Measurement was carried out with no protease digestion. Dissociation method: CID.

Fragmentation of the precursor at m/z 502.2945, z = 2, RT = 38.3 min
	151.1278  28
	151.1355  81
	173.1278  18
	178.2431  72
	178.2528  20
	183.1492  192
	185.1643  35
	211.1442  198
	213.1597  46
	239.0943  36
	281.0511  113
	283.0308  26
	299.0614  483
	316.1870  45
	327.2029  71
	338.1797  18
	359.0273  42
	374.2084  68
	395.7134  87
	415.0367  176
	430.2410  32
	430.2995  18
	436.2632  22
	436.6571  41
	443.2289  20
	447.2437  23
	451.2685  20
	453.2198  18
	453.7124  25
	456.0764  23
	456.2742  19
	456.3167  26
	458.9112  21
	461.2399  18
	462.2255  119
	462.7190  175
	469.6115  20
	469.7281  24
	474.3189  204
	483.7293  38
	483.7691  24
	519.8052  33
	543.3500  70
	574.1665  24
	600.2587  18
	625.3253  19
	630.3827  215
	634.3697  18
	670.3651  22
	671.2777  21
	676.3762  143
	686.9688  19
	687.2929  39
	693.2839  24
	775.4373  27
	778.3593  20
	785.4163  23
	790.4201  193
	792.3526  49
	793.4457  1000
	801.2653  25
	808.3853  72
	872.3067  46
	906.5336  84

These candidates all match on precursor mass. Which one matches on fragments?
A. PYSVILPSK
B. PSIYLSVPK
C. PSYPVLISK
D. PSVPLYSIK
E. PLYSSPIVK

Chosen: E (PLYSSPIVK).

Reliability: 0.99
Fragment assignments: 793.4457 is y7; 630.3827 is y6; 211.1442 is b2; 183.1492 is a2; 906.5336 is y8; 543.3500 is y5; 374.2084 is b3; 775.4373 is y7-H2O; 456.3167 is y4; 443.2289 is b4-H2O; 461.2399 is b4